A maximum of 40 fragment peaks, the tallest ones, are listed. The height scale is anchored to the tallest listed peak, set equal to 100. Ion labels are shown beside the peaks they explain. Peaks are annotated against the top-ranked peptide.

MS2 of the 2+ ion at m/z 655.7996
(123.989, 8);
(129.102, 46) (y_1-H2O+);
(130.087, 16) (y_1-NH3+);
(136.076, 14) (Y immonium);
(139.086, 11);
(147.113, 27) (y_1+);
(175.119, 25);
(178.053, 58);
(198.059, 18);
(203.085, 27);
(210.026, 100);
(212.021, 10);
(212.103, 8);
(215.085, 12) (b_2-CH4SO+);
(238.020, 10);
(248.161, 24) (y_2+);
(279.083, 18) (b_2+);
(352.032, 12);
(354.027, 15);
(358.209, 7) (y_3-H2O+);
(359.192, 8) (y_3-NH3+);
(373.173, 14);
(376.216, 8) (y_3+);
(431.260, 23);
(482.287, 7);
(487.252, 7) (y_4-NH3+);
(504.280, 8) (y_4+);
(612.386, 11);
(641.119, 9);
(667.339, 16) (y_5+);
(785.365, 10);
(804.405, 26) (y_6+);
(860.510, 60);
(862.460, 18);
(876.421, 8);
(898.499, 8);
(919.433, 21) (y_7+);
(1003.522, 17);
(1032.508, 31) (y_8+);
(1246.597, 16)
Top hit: M[Oxidation]MLDHYQQTK (confidence 55%); else MM[Oxidation]LDHYQQTK (confidence 45%)
The fragments leave the site open.
Measured neutral mass: 1309.585 Da

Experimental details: Proteolysis: trypsin. The mass spectrometer was Q Exactive.